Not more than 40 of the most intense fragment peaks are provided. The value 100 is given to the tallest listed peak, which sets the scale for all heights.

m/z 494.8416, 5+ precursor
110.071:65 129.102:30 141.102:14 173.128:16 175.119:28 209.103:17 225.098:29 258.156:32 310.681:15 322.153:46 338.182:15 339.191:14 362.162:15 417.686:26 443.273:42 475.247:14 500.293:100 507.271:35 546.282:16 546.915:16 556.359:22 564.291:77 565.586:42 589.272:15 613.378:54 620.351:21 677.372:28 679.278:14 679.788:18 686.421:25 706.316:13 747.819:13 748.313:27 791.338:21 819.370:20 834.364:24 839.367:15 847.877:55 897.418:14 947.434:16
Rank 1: LSHHAC[Carbamidomethyl]QIAHEHTDGVIK[GG]M[Oxidation]R, probability 99%
PTMs: carbamidomethylation on C6, a diglycine remnant of ubiquitin on K18 and oxidation on M19; Error: -1.5 ppm; Intensity explained: 69%; Bonds covered: 12 of 19; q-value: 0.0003; Protein: Cytochrome P450 4A14 (Cyp4a14, O35728); Protein positions: 248-267; Protein's organism: Mus musculus; Order not fixed by the main ion series: L1-H3, A9-D14
Assignments:
110.071 65 immonium H
129.102 30 none
141.102 14 none
173.128 16 a(2)+
175.119 28 y(1)+
209.103 17 internal HA
225.098 29 internal SH
258.156 32 y(2)-CH4SO+
310.681 15 none
322.153 46 y(2)+
338.182 15 b(3)+
339.191 14 y(4)++
362.162 15 none
417.686 26 b(7)++
443.273 42 none
475.247 14 b(4)+
500.293 100 y(3)-CH4SO+
507.271 35 none
546.282 16 b(5)+
546.915 16 none
556.359 22 none
564.291 77 y(3)+
565.586 42 b(15)+++
589.272 15 none
613.378 54 y(4)-CH4SO+
620.351 21 none
677.372 28 y(4)+
679.278 14 none
679.788 18 none
686.421 25 none
706.316 13 b(6)+
747.819 13 none
748.313 27 none
791.338 21 none
819.370 20 b(14)++
834.364 24 b(7)+
839.367 15 b(15)-NH3++
847.877 55 b(15)++
897.418 14 b(16)++
947.434 16 b(8)+

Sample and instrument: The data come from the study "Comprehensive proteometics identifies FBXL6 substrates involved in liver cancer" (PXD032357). Derived from Mus musculus. The protein sample was treated with trypsin for digestion. How were the spectra acquired? On Orbitrap Fusion, using HCD.